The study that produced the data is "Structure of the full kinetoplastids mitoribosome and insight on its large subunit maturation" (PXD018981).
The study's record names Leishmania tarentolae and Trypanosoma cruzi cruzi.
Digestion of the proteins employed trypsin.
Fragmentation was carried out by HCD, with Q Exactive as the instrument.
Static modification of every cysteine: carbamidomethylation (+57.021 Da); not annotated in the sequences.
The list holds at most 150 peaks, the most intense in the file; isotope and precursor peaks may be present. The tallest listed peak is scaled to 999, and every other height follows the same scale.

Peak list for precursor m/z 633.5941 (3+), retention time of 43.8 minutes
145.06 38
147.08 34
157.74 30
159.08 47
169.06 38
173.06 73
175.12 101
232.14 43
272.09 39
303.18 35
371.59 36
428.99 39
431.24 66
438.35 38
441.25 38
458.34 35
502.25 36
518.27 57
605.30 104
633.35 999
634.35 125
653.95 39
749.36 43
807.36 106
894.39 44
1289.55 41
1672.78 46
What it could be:
1) DGEGWRGCSSSDSSQAGR	near certain
PTMs: only the fixed ones
Mass error: -0.2 ppm
Matched intensity: 28%
Cleavages seen: 9 of 17
Species: Leishmania tarentolae
Order taken from the database: D1-G2, E3-S9, S11-D12
Fragment assignments: y1 +R at 175.12, y2 +G at 232.14, y3 +A at 303.18, y4 +Q at 431.24, y5 +S at 518.27, y6 +S at 605.30, y8 +SD at 807.36, y9 +S at 894.39, b2 +DG at 173.06, a2 at 145.06